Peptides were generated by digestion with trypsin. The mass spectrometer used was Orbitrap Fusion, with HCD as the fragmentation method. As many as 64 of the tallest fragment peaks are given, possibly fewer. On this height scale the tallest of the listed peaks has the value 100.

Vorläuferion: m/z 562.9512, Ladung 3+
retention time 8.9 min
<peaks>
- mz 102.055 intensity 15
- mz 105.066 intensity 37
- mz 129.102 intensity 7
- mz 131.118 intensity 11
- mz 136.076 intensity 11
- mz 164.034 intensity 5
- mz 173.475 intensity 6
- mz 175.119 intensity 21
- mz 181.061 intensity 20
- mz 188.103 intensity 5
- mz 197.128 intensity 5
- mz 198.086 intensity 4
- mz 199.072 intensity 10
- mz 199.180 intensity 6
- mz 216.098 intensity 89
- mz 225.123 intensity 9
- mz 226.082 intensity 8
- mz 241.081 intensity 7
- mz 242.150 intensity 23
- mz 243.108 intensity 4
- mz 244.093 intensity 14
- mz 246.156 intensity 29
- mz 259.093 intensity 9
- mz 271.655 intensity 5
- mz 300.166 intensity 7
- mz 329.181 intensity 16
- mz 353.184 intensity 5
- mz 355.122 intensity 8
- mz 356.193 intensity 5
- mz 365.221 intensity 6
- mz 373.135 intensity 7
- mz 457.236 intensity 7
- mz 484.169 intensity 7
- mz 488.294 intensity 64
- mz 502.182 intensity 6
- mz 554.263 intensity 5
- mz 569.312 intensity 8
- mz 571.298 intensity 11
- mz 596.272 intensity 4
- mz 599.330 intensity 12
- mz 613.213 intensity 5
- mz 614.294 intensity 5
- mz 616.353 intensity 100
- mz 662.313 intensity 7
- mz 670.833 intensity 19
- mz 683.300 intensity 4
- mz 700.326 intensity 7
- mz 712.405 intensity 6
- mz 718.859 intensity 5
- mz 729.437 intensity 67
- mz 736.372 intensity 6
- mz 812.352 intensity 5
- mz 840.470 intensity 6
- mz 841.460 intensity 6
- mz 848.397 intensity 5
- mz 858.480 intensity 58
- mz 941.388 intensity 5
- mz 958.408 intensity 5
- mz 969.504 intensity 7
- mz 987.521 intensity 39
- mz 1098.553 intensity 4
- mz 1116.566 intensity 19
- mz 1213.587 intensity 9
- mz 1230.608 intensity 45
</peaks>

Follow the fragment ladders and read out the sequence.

Since the precursor at m/z 562.9512 has charge 3+, its neutral mass is 1685.832 Da.

The y ladder begins at 19.018 (water plus a proton) and is read from the C-terminus:
y1 175.119: +156.101 = R
y2 246.156: +71.037 = A
y(n) 488.294: +242.138 = a gap that fits E + L/I, or K + N (order open)
y(n) 616.353: +128.059 = Q
y(n) 729.437: +113.084 = L/I
y(n) 858.480: +129.043 = E
y(n) 987.521: +129.041 = E
y(n) 1116.566: +129.045 = E
y(n) 1230.608: +114.042 = N
How far from the last y ion to MH+? 456.23 = an unassigned stretch

b series, N-terminal end first, starting from the mass of a proton (1.007):
b2 216.098: +215.091 = a gap that fits N + T, or Q + S (order open)
b3 329.181: +113.083 = L/I
b4 457.236: +128.055 = Q
b6 700.326: +243.090 = a gap that fits D + Q, or E + N, or G + W (order open)
b8 958.408: +258.082 = tentatively E + E

These steps get as far as [gap 215.091]LQNEEELQ[gap 242.138]AR, leaving the gaps open. Each L may be isoleucine.

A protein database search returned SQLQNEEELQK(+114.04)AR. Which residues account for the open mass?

- SQ: calculated 215.091, observed 215.091
- K(+114.04): calculated 242.138, observed 242.138
The whole peptide comes to 1685.833 Da, against 1685.832 measured.

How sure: 99%
Annotation: immonium E = 102.055 | y1 = 175.119 | a2 = 188.103 | b2-18 = 198.086 | b2-17 = 199.072 | b2 = 216.098 | internal-NE-18 = 226.082 | internal-EE-18 = 241.081 | internal-QL = 242.150 | internal-QN = 243.108 | internal-NE = 244.093 | y2 = 246.156 | internal-EE = 259.093 | y4-17(2+) = 300.166 | b3 = 329.181 | internal-NEE-18 = 355.122 | internal-LQN = 356.193 | y5(2+) = 365.221 | internal-NEE = 373.135 | b4 = 457.236 | y3 = 488.294 | b5-17 = 554.263 | y4-17 = 599.330 | y4 = 616.353 | y10-18(2+) = 670.833 | b6-17 = 683.300 | b6 = 700.326 | y5-17 = 712.405 | y5 = 729.437 | y11(2+) = 736.372 | y6-18 = 840.470 | y6-17 = 841.460 | y6 = 858.480 | b8-17 = 941.388 | b8 = 958.408 | y7-18 = 969.504 | y7 = 987.521 | y8-18 = 1098.553 | y8 = 1116.566 | y9-17 = 1213.587 | y9 = 1230.608